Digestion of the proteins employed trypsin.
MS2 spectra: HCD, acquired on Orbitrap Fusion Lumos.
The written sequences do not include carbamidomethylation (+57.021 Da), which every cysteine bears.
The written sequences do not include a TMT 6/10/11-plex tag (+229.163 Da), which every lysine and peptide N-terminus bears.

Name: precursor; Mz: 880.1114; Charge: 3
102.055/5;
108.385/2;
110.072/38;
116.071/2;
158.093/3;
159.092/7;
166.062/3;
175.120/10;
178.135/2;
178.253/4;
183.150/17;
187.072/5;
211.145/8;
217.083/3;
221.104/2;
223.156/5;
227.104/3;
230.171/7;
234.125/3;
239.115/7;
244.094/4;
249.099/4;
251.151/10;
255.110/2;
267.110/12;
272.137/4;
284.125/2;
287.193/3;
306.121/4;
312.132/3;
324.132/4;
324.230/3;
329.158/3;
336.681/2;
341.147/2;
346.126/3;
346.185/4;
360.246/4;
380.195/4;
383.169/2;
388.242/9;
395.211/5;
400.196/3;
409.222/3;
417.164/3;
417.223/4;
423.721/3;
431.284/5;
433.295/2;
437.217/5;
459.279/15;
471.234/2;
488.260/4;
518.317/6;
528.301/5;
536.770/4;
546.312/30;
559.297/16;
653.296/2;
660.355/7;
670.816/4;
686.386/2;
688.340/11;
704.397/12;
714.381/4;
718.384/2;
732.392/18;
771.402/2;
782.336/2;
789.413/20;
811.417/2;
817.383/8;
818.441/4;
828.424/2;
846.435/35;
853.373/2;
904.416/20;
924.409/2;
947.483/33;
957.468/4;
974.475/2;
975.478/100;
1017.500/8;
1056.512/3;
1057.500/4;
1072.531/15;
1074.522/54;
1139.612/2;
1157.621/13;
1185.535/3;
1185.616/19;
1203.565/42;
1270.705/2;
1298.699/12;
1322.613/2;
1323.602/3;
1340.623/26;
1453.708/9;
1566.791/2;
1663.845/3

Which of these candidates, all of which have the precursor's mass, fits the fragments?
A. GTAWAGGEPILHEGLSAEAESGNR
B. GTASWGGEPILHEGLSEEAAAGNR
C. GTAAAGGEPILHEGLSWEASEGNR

Final answer: B, GTASWGGEPILHEGLSEEAAAGNR.

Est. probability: 0.99
Fragment assignments:
| m/z | ion |
|---|---|
| 975.478 | b8 |
| 1074.522 | y11 |
| 1203.565 | y12 |
| 110.072 | Imm-H |
| 846.435 | b7 |
| 947.483 | a8 |
| 546.312 | b4 |
| 1340.623 | y13 |
| 904.416 | y9 |
| 789.413 | b6 |
| 1185.616 | b10 |
| 732.392 | b5 |
| 183.150 | PI-CO internal |
| 559.297 | y6 |
| 1072.531 | b9 |
| 459.279 | b3 |
| 1157.621 | a10 |
| 1298.699 | b11 |
| 267.110 | HE internal |
| 704.397 | a5 |
| 688.340 | y7 |
| 251.151 | LH internal |
| 175.120 | y1 |
| 1453.708 | y14 |
| 388.242 | b2 |
| 211.145 | PI internal |
| 1017.500 | y10 |
| 817.383 | y8 |
| 230.171 | tag ion |
| 239.115 | HE-CO internal |
| 159.092 | Imm-W |
| 518.317 | a4 |
| 528.301 | b4-H2O |
| 223.156 | LH-CO internal |
| 437.217 | LHEG internal |
| 102.055 | Imm-E |
| 187.072 | GE internal |
| 431.284 | a3 |
| 417.223 | y4 |
| 346.185 | y3 |
| 249.099 | HE-H2O internal |
| 714.381 | b5-H2O |
| 957.468 | b8-H2O |
| 380.195 | LHE internal |
| 324.132 | HEG internal |
| 272.137 | y2-NH3 |
| 306.121 | HEG-H2O internal |
| 244.094 | GGE internal |
| 818.441 | a7 |
| 488.260 | y5 |
| 670.816 | y13++ |
| 360.246 | a2 |
| 1057.500 | y11-NH3 |
| 1323.602 | y13-NH3 |
| 400.196 | y4-NH3 |
| 329.158 | y3-NH3 |
| 158.093 | y1-NH3 |
| 287.193 | b1 |
| 1056.512 | y11-H2O |
| 346.126 | SEE internal |
| 1663.845 | y16 |
| 217.083 | SE internal |
| 417.164 | SEEA internal |
| 324.230 | PIL internal |
| 227.104 | EP internal |
| 1270.705 | a11 |
| 1322.613 | y13-H2O |
| 1566.791 | y15 |
| 284.125 | GEP internal |
| 811.417 | b14++ |
| 771.402 | b6-H2O |
| 471.234 | y5-NH3 |
| 828.424 | b7-H2O |
| 341.147 | GGEP internal |
| 718.384 | b12++ |